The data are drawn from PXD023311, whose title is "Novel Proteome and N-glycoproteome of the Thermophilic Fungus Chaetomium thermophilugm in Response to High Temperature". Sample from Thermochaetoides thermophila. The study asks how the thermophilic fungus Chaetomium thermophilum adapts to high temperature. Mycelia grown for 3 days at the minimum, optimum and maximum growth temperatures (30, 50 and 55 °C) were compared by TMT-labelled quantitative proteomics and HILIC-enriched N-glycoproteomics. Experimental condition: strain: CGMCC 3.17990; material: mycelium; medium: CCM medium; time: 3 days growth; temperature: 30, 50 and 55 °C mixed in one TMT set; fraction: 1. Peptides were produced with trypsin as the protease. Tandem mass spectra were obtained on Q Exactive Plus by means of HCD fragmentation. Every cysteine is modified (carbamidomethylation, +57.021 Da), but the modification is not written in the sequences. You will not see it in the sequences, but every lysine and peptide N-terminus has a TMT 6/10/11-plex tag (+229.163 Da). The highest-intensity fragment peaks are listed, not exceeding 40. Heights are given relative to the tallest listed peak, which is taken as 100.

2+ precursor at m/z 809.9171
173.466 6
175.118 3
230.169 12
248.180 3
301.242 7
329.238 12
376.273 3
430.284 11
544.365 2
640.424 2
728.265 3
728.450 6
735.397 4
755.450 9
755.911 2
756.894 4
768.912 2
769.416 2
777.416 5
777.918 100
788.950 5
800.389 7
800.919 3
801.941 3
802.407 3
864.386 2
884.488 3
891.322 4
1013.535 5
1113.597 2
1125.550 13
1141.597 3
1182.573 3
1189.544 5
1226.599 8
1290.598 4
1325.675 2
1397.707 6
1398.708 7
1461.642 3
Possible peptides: {"VTPIDEEQM[Oxidation]VGR": "firm"}
PTMs: oxidation on M9
Elemental formula: C65[13C]4H116N17[15N]O24S
Error: -2.4 ppm
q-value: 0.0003
Species: Chaetomium thermophilum
Observed mass: 1617.820 Da
Stretches of unproven order: P3-I4, M9-G11
Fragment ions: precursor-CH4SO++ (777.918), y(10)-CH4SO (1125.550), intact tag (230.169), b(1) (329.238), b(2) (430.284), b(5) (755.450), y(11)-CH4SO (1226.599), y(7)-CH4SO (800.389), a(1) (301.242), b(7) (1013.535), y(10) (1189.544), y(11) (1290.598), b(6) (884.488), precursor-H2O++ (800.919), y(1) (175.118), b(8) (1141.597), a(8) (1113.597), b(4) (640.424), y(7) (864.386)